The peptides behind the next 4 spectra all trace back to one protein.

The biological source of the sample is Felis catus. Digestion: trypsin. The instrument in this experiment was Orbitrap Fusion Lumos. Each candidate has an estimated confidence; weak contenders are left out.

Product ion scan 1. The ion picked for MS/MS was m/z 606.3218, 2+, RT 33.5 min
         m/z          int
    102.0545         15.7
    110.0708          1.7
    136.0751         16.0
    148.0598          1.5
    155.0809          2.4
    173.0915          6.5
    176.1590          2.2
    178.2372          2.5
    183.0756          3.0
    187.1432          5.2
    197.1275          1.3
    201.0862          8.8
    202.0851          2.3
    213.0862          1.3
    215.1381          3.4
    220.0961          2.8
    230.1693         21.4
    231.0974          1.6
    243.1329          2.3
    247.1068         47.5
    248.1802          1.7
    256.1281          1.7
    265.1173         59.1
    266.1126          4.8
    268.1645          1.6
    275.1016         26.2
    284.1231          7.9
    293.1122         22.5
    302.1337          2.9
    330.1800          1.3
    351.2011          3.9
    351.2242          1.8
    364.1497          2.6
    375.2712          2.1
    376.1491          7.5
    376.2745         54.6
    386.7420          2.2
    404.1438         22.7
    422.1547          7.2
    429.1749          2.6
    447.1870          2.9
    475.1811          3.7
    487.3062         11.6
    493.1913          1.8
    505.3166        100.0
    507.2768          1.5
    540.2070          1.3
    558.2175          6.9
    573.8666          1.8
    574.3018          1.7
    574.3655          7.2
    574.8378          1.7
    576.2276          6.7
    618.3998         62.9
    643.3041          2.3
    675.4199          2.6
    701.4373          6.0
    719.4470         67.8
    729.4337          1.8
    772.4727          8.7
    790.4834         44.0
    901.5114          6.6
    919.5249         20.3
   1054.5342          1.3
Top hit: EYEATLEK(tmt)
Match probability: 99%
Peak labels: a1+ = 102.0545, imm Y = 136.0751, int. AT-H2O = 155.0809, int. AT = 173.0915, int. EA-H2O = 183.0756, int. TL-CO = 187.1432, int. TL-H2O = 197.1275, int. EA = 201.0862, int. TL = 215.1381, whole tag = 230.1693, int. LE = 243.1329, a2+ = 265.1173, b2-H2O+ = 275.1016, int. EAT-H2O = 284.1231, b2+ = 293.1122, int. EAT = 302.1337, y4-H2O++ = 351.2242, int. YEA = 364.1497, y1+ = 376.2745, y5-H2O++ = 386.7420, b3-H2O+ = 404.1438, b3+ = 422.1547, b4-H2O+ = 475.1811, y2-H2O+ = 487.3062, b4+ = 493.1913, y2+ = 505.3166, b5-H2O+ = 576.2276, y3+ = 618.3998, y4-H2O+ = 701.4373, y4+ = 719.4470, y5-H2O+ = 772.4727, y5+ = 790.4834, y6-H2O+ = 901.5114, y6+ = 919.5249

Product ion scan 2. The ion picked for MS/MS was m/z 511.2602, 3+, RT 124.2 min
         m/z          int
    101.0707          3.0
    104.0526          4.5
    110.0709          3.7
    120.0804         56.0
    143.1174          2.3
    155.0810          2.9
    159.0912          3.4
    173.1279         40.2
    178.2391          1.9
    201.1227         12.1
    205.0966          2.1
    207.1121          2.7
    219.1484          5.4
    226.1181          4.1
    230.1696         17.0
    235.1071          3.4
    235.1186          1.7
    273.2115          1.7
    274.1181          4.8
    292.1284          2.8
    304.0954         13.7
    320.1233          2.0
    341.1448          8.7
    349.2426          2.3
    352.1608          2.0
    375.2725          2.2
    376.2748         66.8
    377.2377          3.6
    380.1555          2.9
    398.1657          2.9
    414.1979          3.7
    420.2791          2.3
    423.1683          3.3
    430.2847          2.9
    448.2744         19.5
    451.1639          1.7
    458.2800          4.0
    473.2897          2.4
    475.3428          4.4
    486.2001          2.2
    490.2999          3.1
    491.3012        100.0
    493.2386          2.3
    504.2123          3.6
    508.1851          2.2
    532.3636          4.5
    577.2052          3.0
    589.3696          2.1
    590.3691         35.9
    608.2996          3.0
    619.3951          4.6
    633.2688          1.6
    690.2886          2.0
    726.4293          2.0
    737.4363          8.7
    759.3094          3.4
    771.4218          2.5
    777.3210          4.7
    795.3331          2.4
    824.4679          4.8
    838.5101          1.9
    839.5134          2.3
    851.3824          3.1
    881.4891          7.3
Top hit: TVMGDFGSFVDK(tmt)
Match probability: 99%
Peak labels: imm M = 104.0526, imm F = 120.0804, a2+ = 173.1279, b2+ = 201.1227, int. FG = 205.0966, int. SF-CO = 207.1121, whole tag = 230.1696, int. SF = 235.1071, int. FGS-H2O = 274.1181, int. FGS = 292.1284, int. MGD = 304.0954, int. GDF = 320.1233, y1+ = 376.2748, int. MGDF = 451.1639, y2-H2O+ = 473.2897, b5-H2O+ = 486.2001, y2+ = 491.3012, b5+ = 504.2123, y3+ = 590.3691, b6-H2O+ = 633.2688, b7-H2O+ = 690.2886, y4+ = 737.4363, b8-H2O+ = 777.3210, b8+ = 795.3331, y5+ = 824.4679, y6+ = 881.4891

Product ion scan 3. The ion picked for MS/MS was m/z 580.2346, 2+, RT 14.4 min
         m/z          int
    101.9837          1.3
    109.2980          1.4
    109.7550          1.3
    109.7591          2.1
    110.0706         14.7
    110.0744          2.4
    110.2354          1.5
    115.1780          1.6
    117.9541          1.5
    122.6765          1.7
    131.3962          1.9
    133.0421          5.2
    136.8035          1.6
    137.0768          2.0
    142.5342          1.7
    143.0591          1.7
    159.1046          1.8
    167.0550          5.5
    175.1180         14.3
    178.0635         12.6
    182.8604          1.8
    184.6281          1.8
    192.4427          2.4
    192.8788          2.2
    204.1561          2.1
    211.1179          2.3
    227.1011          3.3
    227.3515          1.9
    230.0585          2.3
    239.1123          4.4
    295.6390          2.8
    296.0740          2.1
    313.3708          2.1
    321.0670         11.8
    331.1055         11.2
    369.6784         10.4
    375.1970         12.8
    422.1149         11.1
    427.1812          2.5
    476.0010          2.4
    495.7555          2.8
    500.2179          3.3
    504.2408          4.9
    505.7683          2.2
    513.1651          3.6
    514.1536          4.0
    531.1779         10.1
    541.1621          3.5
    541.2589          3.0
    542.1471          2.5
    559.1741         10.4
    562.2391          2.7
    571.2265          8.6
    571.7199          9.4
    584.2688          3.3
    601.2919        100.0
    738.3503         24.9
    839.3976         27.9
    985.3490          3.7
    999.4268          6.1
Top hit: C(cam)C(cam)THPEAER
Match probability: 99%
Peak labels: imm H = 110.0706, a1+ = 133.0421, y1+ = 175.1180, int. TH-CO = 211.1179, int. PE = 227.1011, int. TH = 239.1123, b2+ = 321.0670, y6++ = 369.6784, y3+ = 375.1970, b3+ = 422.1149, int. PEAE = 427.1812, y8++ = 500.2179, y4+ = 504.2408, a4+ = 531.1779, b4-H2O+ = 541.1621, b4+ = 559.1741, parent-H2O++ = 571.2265, parent-NH3++ = 571.7199, y5-NH3+ = 584.2688, y5+ = 601.2919, y6+ = 738.3503, y7+ = 839.3976, b8+ = 985.3490, y8+ = 999.4268

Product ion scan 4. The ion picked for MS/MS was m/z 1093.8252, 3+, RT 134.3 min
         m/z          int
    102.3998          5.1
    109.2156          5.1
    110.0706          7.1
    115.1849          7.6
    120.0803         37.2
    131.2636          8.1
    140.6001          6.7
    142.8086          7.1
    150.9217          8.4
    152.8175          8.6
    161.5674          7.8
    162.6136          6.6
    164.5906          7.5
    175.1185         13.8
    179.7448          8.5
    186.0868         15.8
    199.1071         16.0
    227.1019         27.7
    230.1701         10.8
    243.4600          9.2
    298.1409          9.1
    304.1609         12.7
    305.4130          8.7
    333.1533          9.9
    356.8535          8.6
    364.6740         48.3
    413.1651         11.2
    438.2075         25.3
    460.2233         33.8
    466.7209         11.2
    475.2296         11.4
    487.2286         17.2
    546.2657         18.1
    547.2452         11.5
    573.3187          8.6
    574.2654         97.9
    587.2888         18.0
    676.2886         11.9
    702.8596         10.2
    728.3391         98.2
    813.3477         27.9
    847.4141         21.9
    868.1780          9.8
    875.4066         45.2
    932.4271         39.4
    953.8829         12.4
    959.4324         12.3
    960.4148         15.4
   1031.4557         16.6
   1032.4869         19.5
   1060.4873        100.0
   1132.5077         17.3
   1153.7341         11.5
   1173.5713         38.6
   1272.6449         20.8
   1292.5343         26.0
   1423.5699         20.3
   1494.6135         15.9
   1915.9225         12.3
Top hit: (tmt)-DDNPGFGQLVTPEADAMC(cam)TAFHENEQ(deam)R
Match probability: 85%
Also possible: (tmt)-DDNPGFGQLVTPEADAMC(cam)TAFHEN(deam)EQR 10%
The fragments leave the site open.
Peak labels (first sequence): imm H = 110.0706, imm F = 120.0803, y1+ = 175.1185, int. GQ = 186.0868, int. TP = 199.1071, int. PE = 227.1019, whole tag = 230.1701, int. PEA = 298.1409, y2+ = 304.1609, int. FGQ = 333.1533, int. PEAD = 413.1651, b2+ = 460.2233, int. PGFGQ = 487.2286, a3+ = 546.2657, y4+ = 547.2452, b3+ = 574.2654, y5+ = 676.2886, b5+ = 728.3391, y6+ = 813.3477, a6+ = 847.4141, b6+ = 875.4066, b7+ = 932.4271, y16++ = 953.8829, y7+ = 960.4148, y8+ = 1031.4557, a8+ = 1032.4869, b8+ = 1060.4873, y9+ = 1132.5077, b9+ = 1173.5713, b10+ = 1272.6449, y10+ = 1292.5343, y11+ = 1423.5699, y12+ = 1494.6135

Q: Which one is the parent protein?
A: Albumin (ALB, P49064).

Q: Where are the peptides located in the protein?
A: DDNPGFGQLVTPEADAMCTAFHENEQR (131-157), EYEATLEK (376-383), CCTHPEAER (461-469), TVMGDFGSFVDK (570-581).

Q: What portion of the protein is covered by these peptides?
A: Coverage = 56/608 residues = 9%.